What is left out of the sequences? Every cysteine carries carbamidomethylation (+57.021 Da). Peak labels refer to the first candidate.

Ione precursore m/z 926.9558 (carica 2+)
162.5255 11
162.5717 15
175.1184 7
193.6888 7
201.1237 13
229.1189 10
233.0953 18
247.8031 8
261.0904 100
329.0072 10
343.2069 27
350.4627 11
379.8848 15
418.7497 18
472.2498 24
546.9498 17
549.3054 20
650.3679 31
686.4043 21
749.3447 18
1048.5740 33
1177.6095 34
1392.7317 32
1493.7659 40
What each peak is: 549.31 is y5 | 1048.57 is y10 | 1177.61 is y11 +E | 1392.73 is y13 +NT | 1493.77 is y14 +T | 261.09 is b2 +ME | 233.10 is a2 | 201.12 is internal VT | 229.12 is internal EV
Leading candidate: MEVTNTEGSLLETLMGK
Match probability: 90%
Mods: none | Chemical formula: C77H133N19O29S2 | Calculated mass: 1851.8958 Da | Error: +0.7 ppm | Explained intensity: 55% | Cleavages seen: 6 of 16 | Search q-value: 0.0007 | From protein: Probable G-protein coupled receptor 158 isoform X1 (LOC113042158, A0A6P6JEK8) | Location: 853-869 | Measured neutral mass: 1851.897 Da

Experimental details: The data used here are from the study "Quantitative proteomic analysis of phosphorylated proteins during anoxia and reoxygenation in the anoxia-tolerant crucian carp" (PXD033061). Taxon: Carassius carassius. Recorded for this sample: material: brain; extract: phosphopeptides (TiO2 enrichment). The peptides come from proteins digested with trypsin. Acquisition instrument: Q Exactive.